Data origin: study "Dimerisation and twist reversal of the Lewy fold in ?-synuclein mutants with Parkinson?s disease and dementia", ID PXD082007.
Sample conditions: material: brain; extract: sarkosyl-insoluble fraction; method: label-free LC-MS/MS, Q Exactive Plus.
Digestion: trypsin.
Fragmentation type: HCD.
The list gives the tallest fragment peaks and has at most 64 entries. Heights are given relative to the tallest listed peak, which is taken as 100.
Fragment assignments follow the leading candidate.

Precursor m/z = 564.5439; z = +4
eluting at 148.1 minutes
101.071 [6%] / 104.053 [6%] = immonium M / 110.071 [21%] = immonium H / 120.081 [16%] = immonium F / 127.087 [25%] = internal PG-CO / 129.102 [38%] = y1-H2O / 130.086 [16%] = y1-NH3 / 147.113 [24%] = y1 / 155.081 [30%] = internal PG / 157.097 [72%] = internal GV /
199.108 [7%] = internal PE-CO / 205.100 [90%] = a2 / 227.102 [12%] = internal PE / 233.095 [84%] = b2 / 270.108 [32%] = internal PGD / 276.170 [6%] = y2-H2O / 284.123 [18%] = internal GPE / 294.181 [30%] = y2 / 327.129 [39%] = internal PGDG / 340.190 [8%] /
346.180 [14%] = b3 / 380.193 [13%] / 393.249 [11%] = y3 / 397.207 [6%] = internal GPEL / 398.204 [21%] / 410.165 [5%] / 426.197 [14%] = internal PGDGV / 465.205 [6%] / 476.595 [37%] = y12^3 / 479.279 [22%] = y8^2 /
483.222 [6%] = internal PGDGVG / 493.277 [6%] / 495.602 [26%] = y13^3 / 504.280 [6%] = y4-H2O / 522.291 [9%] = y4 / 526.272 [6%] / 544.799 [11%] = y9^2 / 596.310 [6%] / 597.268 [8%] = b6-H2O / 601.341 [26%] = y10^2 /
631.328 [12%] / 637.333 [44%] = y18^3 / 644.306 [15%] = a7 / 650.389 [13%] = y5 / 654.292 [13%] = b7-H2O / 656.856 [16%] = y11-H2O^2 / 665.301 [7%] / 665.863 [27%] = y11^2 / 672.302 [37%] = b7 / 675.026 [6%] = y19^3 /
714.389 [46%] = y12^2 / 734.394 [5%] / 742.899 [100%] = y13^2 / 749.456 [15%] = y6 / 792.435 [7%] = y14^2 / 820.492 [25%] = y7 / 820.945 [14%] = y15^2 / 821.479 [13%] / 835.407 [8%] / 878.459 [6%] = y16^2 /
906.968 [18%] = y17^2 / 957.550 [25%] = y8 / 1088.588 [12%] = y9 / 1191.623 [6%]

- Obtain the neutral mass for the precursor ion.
  Neutral mass: 2254.146 Da; formula: (m/z − 1.00728) × 4.

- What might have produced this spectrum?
  TMLPGDGVGPELMHAVKEVFK (0.99)

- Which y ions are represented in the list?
  y1, y2, y3, y4, y5, y6, y7, y8, y9, y10, y11, y12, y13, y14, y15, y16, y17, y18 and y19.

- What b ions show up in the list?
  b2, b3 and b7.